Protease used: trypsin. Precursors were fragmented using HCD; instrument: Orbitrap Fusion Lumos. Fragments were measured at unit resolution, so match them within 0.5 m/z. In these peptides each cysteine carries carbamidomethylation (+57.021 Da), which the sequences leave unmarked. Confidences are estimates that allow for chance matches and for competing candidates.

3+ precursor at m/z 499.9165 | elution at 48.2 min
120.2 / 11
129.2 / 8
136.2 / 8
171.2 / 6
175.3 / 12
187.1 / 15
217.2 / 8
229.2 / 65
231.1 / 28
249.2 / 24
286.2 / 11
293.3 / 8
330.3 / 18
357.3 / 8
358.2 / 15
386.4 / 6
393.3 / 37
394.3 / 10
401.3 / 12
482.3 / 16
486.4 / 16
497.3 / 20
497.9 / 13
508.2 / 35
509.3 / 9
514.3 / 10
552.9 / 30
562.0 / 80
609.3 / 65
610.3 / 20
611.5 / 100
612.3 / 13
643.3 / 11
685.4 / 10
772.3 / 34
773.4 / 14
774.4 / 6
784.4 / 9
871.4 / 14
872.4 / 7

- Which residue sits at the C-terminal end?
  R (arginine).

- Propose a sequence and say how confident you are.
  EFVEREVTDFAR [0.99]

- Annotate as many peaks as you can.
  * 175.3 = y1
* 393.3 = y3
* 508.2 = y4
* 609.3 = y5
* 497.3 = y8^2
* 562.0 = y9^2
* 611.5 = y10^2
* 229.2 = y2-17
* 358.2 = b3-18
* 643.3 = b5-18
* 772.3 = b6-18
* 871.4 = b7-18
* 249.2 = a2
* 120.2 = imm. F
* 394.3 = y3+i
* 509.3 = y4+i
* 610.3 = y5+i
* 773.4 = b6-18+i

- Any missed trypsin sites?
  1; cleavage was missed after R5.

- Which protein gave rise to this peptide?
  Large ribosomal subunit protein mL43 (Mrpl43, Q99N89), residues 45 to 56.

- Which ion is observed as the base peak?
  m/z 611.5 is assigned as y10^2, that is, the last 10 residues (VEREVTDFAR), charge 2+.